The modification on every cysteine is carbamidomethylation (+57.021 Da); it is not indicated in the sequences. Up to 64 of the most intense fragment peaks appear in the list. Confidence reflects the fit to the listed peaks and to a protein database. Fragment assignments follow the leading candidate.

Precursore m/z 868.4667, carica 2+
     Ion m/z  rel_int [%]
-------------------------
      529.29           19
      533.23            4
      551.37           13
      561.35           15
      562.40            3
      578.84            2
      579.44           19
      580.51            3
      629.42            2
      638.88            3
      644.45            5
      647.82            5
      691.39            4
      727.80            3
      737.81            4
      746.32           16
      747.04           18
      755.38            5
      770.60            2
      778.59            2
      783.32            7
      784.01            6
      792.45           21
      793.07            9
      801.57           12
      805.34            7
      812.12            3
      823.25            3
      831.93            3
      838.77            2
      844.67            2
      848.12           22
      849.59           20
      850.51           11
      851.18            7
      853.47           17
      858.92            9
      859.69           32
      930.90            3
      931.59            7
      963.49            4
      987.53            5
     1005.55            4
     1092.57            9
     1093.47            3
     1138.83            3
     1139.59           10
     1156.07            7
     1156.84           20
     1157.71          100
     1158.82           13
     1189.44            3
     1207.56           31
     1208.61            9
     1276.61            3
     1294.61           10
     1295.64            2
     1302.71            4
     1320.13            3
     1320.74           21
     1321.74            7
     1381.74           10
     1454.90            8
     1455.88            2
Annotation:
| m/z | ion |
|---|---|
| 529.29 | y4 |
| 551.37 | a5 |
| 561.35 | b5-H2O |
| 579.44 | b5 |
| 580.51 | b5 isotope |
| 644.45 | y5 |
| 691.39 | y12++ |
| 792.45 | b14++ |
| 805.34 | b7 |
| 812.12 | y14++ |
| 844.67 | y7 |
| 859.69 | precursor-H2O++ |
| 931.59 | y8 |
| 963.49 | b9 |
| 1092.57 | b10 |
| 1093.47 | b10 isotope |
| 1139.59 | y10-H2O |
| 1157.71 | y10 |
| 1158.82 | y10 isotope |
| 1189.44 | b11-H2O |
| 1207.56 | b11 |
| 1208.61 | b11 isotope |
| 1276.61 | y11-H2O |
| 1294.61 | y11 |
| 1295.64 | y11 isotope |
| 1302.71 | b12-H2O |
| 1320.74 | b12 |
| 1321.74 | b12 isotope |
| 1381.74 | y12 |
| 1454.90 | b13 |
| 1455.88 | b13 isotope |
Proposed peptide: LIQSHPESAEDLK[+6.0201]EK[+6.0201] (confident)
PTMs: a heavy SILAC label on K13 and a heavy SILAC label on K15
Formula: C62[13C]12H122N20O27
Bonds covered: 12 of 14
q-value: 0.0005
Protein match: Spectrin alpha chain, non-erythrocytic 1 (Sptan1, P16546)
Location: 1299-1313
Taxon: Mus musculus
Observed mass: 1734.919 Da
Residues the ladder does not order: I2-Q3, P6-E7

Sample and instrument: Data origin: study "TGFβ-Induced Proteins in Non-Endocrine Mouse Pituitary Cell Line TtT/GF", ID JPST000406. Source species: Mus musculus. TtT/GF cells SILAC-labelled (light Arg/Lys vs 13C6 Arg/Lys); vehicle (light) mixed with TGFβ or SB431542 (heavy) samples; proteins fractionated into about 24 fractions; LC-MS/MS on LTQ Orbitrap. Recorded for this sample: strain: TtT/GF; material: cultured cells; silac mix: vehicle (light) and SB431542 TGFβ receptor I inhibitor (heavy); fraction: fraction 6. Peptides were produced with trypsin as the protease. MS/MS acquired on LTQ Orbitrap. Fragment masses are of low resolution, good to about 0.5 m/z.